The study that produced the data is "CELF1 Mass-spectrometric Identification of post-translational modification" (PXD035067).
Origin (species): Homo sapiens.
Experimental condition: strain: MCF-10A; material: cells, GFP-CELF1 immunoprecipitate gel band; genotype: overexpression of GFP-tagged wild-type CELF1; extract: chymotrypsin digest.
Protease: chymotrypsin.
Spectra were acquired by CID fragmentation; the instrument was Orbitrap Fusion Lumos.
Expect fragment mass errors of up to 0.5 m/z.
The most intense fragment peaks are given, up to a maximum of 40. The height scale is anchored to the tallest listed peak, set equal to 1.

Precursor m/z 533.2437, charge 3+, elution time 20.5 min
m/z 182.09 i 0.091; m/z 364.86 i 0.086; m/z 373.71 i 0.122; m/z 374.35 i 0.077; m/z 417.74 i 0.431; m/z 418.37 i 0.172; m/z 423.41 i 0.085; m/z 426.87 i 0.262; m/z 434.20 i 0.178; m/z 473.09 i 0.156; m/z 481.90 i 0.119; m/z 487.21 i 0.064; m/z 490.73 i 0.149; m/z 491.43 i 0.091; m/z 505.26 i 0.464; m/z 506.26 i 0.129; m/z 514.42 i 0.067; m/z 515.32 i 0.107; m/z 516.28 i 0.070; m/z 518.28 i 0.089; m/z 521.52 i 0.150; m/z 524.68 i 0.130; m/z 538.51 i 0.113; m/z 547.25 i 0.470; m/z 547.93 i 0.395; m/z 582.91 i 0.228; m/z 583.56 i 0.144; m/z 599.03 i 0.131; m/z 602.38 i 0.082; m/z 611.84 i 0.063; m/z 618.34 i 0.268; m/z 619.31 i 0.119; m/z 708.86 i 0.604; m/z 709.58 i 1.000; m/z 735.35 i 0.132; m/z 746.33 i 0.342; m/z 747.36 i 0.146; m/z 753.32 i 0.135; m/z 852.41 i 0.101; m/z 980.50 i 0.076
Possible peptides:
1. HNIEDGSVQLADHY: 0.99
Modified residues: none
Theoretical neutral mass: 1596.7168 Da
Share of listed intensity explained: 64%
Bonds covered: 6 of 13
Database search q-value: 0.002
Observed mass: 1596.709 Da
Residues the ladder does not order: H1-S7, D12-H13
Fragment annotation: 182.09 = y(1)+, 373.71 = y(6)++, 417.74 = b(8)-H2O++, 423.41 = y(7)++, 426.87 = b(8)++, 434.20 = y(3)+, 473.09 = b(13)+++, 481.90 = b(9)-H2O++, 487.21 = y(4)-H2O+, 490.73 = b(9)++, 505.26 = y(4)+, 506.26 = y(4)+ isotope, 538.51 = b(10)-H2O++, 547.25 = b(10)++, 582.91 = b(11)++, 618.34 = y(5)+, 619.31 = y(5)+ isotope, 708.86 = b(13)++, 735.35 = b(7)-H2O+, 746.33 = y(6)+, 747.36 = y(6)+ isotope, 753.32 = b(7)+, 852.41 = b(8)+, 980.50 = b(9)+